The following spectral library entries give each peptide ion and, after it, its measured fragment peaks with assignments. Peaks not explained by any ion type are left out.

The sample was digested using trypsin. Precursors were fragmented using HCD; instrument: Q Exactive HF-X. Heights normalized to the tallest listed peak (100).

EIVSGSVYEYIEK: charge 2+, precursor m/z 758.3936
129.104 (13) "y1-H2O"
147.114 (16) "y1"
215.142 (100) "a2"
225.126 (9) "b2-H2O"
243.137 (50) "b2"
324.195 (9) "b3-H2O"
552.312 (12) "y4"
844.419 (19) "y6"
1087.542 (18) "y9"
1174.574 (34) "y10"
1273.645 (16) "y11"
Posterior probability: 99%

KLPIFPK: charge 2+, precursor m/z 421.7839
120.082 (22) "imm. F"
129.104 (100) "y1-H2O"
130.088 (10) "y1-NH3"
147.115 (19) "y1"
226.157 (7) "y2-H2O"
242.189 (8) "b2"
244.169 (38) "y2"
301.192 (14) "y5(2+)"
358.215 (13) "int. PIF"
391.239 (19) "y3"
601.379 (58) "y5"
714.467 (9) "y6"
Posterior probability: 99%

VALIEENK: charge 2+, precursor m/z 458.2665
129.104 (100) "y1-H2O"
130.089 (10) "y1-NH3"
143.120 (7) "a2"
147.115 (18) "y1"
256.205 (34) "a3"
284.201 (9) "b3"
390.203 (8) "y3"
397.287 (4) "b4"
519.247 (6) "y4"
632.333 (23) "y5"
745.419 (6) "y6"
Posterior probability: 99%